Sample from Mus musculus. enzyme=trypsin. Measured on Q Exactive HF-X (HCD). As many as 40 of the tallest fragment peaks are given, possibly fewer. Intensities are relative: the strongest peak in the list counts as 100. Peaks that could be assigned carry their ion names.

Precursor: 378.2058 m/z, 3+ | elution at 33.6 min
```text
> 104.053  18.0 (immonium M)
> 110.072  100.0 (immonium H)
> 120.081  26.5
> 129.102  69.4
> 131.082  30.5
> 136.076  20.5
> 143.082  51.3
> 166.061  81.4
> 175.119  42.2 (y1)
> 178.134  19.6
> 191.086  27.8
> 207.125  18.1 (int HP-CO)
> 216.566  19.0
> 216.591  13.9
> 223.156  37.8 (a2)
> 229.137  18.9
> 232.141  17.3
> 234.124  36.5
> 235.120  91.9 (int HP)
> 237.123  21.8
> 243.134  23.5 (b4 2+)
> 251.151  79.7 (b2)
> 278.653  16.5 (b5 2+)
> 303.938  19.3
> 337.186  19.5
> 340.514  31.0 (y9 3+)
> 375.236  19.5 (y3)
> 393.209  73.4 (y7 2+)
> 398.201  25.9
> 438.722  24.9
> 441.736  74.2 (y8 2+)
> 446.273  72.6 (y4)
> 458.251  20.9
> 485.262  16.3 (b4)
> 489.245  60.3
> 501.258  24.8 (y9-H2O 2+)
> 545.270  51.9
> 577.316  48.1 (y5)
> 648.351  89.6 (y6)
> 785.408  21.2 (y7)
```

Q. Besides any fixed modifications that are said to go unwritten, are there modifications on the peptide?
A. No, none to report.

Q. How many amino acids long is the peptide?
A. 10 residues in total.

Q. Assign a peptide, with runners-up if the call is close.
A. LHPHAMASIR
Estimated confidence: firm